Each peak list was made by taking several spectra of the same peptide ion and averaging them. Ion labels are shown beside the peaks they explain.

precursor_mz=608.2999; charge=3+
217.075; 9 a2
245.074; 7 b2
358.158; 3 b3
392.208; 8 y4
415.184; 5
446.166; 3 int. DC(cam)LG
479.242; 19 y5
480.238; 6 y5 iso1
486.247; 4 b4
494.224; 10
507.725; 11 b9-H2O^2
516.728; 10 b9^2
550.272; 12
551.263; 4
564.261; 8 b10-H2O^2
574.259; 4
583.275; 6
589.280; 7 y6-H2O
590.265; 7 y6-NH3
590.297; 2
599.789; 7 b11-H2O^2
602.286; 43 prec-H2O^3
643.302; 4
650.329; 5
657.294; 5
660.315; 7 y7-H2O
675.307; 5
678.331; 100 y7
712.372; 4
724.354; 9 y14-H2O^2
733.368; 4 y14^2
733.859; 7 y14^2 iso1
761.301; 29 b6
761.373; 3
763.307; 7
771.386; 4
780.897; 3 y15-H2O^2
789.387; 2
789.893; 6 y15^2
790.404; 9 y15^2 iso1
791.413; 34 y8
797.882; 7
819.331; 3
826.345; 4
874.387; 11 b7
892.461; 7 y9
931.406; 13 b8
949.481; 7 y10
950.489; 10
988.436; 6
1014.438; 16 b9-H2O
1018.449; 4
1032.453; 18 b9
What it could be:
1. DELKDC(cam)LGTIAQSGTSK: 0.99
Bond coverage: 10 of 16
Order not shown by the fragments: D1-E2, D5-C6, A11-Q12, G14-K17

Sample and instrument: The sample material stems from Zea mays. Note that fragmentation was by CID.